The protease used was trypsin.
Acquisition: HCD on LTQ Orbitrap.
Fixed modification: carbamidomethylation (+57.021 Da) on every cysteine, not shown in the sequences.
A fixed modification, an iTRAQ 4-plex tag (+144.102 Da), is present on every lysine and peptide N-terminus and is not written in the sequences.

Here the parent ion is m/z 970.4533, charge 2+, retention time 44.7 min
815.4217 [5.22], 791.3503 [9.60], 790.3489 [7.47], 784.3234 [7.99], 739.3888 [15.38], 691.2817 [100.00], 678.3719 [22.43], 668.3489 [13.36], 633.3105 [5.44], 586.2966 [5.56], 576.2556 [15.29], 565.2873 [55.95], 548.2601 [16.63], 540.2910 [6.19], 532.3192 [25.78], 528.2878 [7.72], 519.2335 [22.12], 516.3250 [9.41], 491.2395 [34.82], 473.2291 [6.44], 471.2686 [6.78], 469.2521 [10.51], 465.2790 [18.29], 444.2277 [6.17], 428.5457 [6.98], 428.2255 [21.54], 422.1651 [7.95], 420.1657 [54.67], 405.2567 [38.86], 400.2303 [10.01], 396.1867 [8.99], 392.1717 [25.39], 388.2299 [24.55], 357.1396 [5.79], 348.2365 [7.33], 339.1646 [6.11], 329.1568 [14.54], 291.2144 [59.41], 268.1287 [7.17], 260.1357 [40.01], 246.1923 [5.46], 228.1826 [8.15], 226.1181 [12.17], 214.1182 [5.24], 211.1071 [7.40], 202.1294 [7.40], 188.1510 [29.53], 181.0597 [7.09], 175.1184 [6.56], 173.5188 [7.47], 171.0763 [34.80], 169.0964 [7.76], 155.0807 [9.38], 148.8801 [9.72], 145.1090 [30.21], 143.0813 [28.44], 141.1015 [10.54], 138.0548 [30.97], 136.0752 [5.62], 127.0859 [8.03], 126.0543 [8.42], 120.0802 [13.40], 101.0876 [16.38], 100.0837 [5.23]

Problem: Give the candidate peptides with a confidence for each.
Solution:
  DCVGDVTENQICNK (0.99)

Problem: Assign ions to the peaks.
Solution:
tag ion 145.1090
b1 260.1357
y1 291.2144
y2-17 388.2299
a2 392.1717
y2 405.2567
b2 420.1657
a3 491.2395
b3 519.2335
y3-17 548.2601
y3 565.2873
b4 576.2556
y4 678.3719
b5 691.2817
b6 790.3489

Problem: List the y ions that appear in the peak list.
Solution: y1, y2, y3 and y4.

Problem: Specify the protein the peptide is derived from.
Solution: Thrombospondin-1 (THBS1, P07996), residues 530 to 543.

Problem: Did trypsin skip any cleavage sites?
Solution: No, none.